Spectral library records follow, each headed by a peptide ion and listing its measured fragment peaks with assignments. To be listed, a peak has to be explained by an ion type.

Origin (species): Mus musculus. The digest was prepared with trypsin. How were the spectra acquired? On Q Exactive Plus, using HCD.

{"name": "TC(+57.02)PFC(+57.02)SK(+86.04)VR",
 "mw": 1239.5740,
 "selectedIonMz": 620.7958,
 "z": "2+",
 "mz": [120.081, 133.043, 158.093, 175.120, 217.135, 234.091, 245.129, 262.086, 274.187, 368.195, 405.160, 444.193, 462.201, 488.319, 490.258, 570.281, 575.353, 706.321, 718.361, 735.384, 805.396, 882.455, 961.500, 962.480, 979.506],
 "abundance": [7, 3, 2, 11, 14, 10, 5, 15, 2, 2, 5, 2, 2, 2, 11, 2, 14, 2, 2, 28, 2, 26, 2, 4, 100],
 "ann": ["imm(F)", "imm(C(cam))", "y1-NH3", "y1", "internal-PF-CO", "a2", "internal-PF", "b2", "y2", "y5²⁺", "internal-C(+57.02)PF", "internal-C(+57.02)SK(+86.04)-H2O", "internal-C(+57.02)SK(+86.04)", "y3", "y7²⁺", "y8²⁺", "y4", "internal-PFC(+57.02)SK(+86.04)", "y5-NH3", "y5", "internal-PFC(+57.02)SK(+86.04)V", "y6", "y7-H2O", "y7-NH3", "y7"]}
Match confidence: highly likely, 90%

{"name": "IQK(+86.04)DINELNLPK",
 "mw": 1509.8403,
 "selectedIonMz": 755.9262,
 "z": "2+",
 "mz": [101.071, 129.102, 147.113, 225.124, 226.155, 242.150, 244.166, 357.177, 357.251, 443.253, 454.263, 456.284, 458.227, 470.263, 471.220, 471.294, 472.204, 557.296, 571.310, 584.380, 690.380, 713.424, 827.464, 940.549, 1055.575, 1136.589, 1269.710],
 "abundance": [6, 17, 19, 27, 16, 38, 100, 25, 16, 15, 7, 17, 8, 6, 13, 18, 19, 11, 11, 13, 15, 11, 29, 18, 42, 6, 36],
 "ann": ["imm(Q)", "y1-H2O", "y1", "b2-NH3", "y2-H2O", "b2", "y2", "internal-INE", "y3", "internal-K(+86.04)DI", "y4-NH3", "b3", "internal-QK(+86.04)D", "internal-INEL", "internal-NELN", "y4", "internal-DINE", "internal-K(+86.04)DIN", "b4", "y5", "y11-H2O²⁺", "y6", "y7", "y8", "y9", "b9-H2O", "y10"]}
Match confidence: highly likely, 90%

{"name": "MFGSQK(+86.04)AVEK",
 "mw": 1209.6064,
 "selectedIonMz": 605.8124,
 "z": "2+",
 "mz": [101.071, 104.053, 120.081, 129.103, 130.087, 147.113, 205.098, 251.122, 258.145, 258.182, 276.156, 279.117, 286.177, 336.139, 375.227, 385.248, 446.262, 487.254, 660.394, 771.427, 788.458, 875.489, 914.499, 915.482, 932.509, 1079.580],
 "abundance": [5, 36, 38, 18, 12, 23, 5, 100, 16, 4, 11, 13, 25, 6, 11, 14, 22, 9, 17, 6, 7, 12, 8, 5, 58, 16],
 "ann": ["imm(Q)", "imm(M)", "imm(F)", "y1-H2O", "y1-NH3", "y1", "internal-FG", "a2", "y2-H2O", "internal-K(+86.04)A-CO", "y2", "b2", "internal-K(+86.04)A", "b3", "y3", "internal-K(+86.04)AV", "y4", "internal-GSQK(+86.04)", "y5", "y6-NH3", "y6", "y7", "y8-H2O", "y8-NH3", "y8", "y9"]}
Match confidence: highly likely, 90%

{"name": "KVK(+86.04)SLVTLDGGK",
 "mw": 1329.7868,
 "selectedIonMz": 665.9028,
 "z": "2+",
 "mz": [129.103, 130.086, 147.113, 187.144, 200.176, 204.135, 210.160, 215.138, 228.172, 261.157, 284.163, 300.193, 302.173, 314.209, 376.184, 401.242, 414.309, 415.256, 424.293, 442.302, 489.272, 514.328, 590.318, 642.421, 656.895, 689.388, 741.493, 802.464, 842.537, 871.499, 889.505, 1070.644, 1085.622, 1103.634, 1202.700],
 "abundance": [100, 14, 22, 23, 6, 22, 6, 6, 9, 62, 6, 6, 7, 10, 31, 7, 6, 13, 11, 6, 18, 8, 34, 7, 7, 19, 11, 17, 5, 6, 50, 9, 6, 45, 21],
 "ann": ["y1-H2O", "y1-NH3", "y1", "internal-TL-CO", "a2", "y2", "b2-H2O", "internal-TL", "b2", "y3", "internal-K(+86.04)S-H2O", "internal-SLV", "internal-K(+86.04)S", "internal-VK(+86.04)", "y4", "internal-VK(+86.04)S", "a3", "internal-K(+86.04)SL", "b3-H2O", "b3", "y5", "internal-VK(+86.04)SL", "y6", "b5", "precursor-H2O²⁺", "y7", "b6", "y8", "b7", "y9-H2O", "y9", "b9", "y10-H2O", "y10", "y11"]}
Match confidence: highly likely, 90%